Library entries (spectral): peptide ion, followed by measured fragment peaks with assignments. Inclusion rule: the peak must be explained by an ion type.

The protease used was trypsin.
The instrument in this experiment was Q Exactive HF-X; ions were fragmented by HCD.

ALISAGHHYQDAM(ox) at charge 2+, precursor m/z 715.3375
110.073; 153 "imm H" | 136.078; 74 "imm Y"
157.136; 766 "a2" | 166.056; 852 "y1"
173.094; 74 "y2-CH4SO" | 185.131; 999 "b2"
201.126; 85 "internal IS" | 237.094; 348 "y2"
298.215; 226 "b3" | 352.121; 155 "y3"
385.250; 119 "b4" | 539.780; 135 "b10(2+)"
566.736; 174 "y10(2+)" | 597.297; 499 "b11(2+)"
614.275; 91 "y11-H2O(2+)" | 623.282; 242 "y11(2+)"
632.814; 360 "b12(2+)" | 650.370; 81 "b7"
683.336; 271 "parent-CH4SO(2+)" | 706.330; 224 "parent-H2O(2+)"
780.305; 150 "y6" | 787.435; 118 "b8"
917.364; 73 "y7" | 950.492; 157 "b9"
974.387; 263 "y8" | 1045.435; 182 "y9"
1068.457; 171 "y10-CH4SO" | 1078.546; 165 "b10"
1114.439; 93 "y10-H2O" | 1132.463; 602 "y10"
1193.581; 148 "b11" | 1245.539; 157 "y11"
1264.617; 177 "b12"
Match probability: 0.99

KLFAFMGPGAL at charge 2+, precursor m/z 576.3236
104.055; 225 "imm M" | 120.082; 583 "imm F"
127.088; 83 "internal GP-CO" | 132.104; 999 "y1"
155.084; 265 "internal GP" | 191.121; 140 "internal FA-CO"
203.142; 282 "y2" | 212.106; 258 "internal GPG"
219.116; 126 "internal FA" | 226.122; 208 "internal PGA"
233.168; 101 "internal LF-CO" | 242.189; 83 "b2"
261.163; 96 "internal LF" | 283.144; 433 "internal GPGA"
332.201; 98 "internal LFA" | 357.217; 576 "y4"
366.187; 144 "internal FAF" | 371.250; 76 "b3-H2O"
389.260; 153 "b3" | 414.241; 439 "y5"
460.297; 229 "b4" | 545.282; 152 "y6"
579.376; 91 "a5" | 607.369; 273 "b5"
710.414; 81 "a6" | 738.411; 274 "b6"
795.432; 748 "b7" | 931.502; 86 "b9-H2O"
949.509; 858 "b9" | 992.545; 81 "a10"
1002.533; 76 "b10-H2O" | 1020.546; 405 "b10"
Match probability: 0.99

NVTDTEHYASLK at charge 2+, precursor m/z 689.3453
129.104; 153 "y1-H2O" | 130.088; 71 "y1-NH3"
147.115; 151 "y1" | 186.126; 999 "a2"
214.121; 326 "b2" | 297.159; 140 "b3-H2O"
315.169; 114 "b3" | 412.188; 77 "b4-H2O"
418.271; 62 "y4" | 430.198; 73 "b4"
573.785; 53 "y10-H2O(2+)" | 581.338; 79 "y5"
582.788; 271 "y10(2+)" | 632.317; 54 "y11(2+)"
680.837; 120 "parent-NH3(2+)" | 718.399; 105 "y6"
847.443; 56 "y7" | 1063.516; 155 "y9"
1146.568; 53 "y10-H2O" | 1164.569; 527 "y10"
Match probability: 0.99

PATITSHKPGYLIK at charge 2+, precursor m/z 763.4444
129.104; 682 "y1-H2O" | 130.088; 337 "y1-NH3"
136.078; 148 "imm Y" | 141.104; 258 "a2"
147.115; 923 "y1" | 169.100; 403 "b2"
252.137; 293 "b3-H2O" | 260.200; 395 "y2"
270.149; 678 "b3" | 355.238; 428 "a4"
365.223; 296 "b4-H2O" | 383.235; 183 "b4"
447.268; 278 "internal GYLI" | 577.313; 143 "b11(2+)"
633.853; 283 "b12(2+)" | 679.407; 393 "y12(2+)"
690.422; 999 "y6" | 714.925; 157 "y13(2+)"
754.450; 391 "parent-H2O(2+)" | 818.524; 222 "y7"
836.472; 399 "b8" | 1042.620; 271 "y9"
1143.666; 481 "y10"
Match probability: 0.90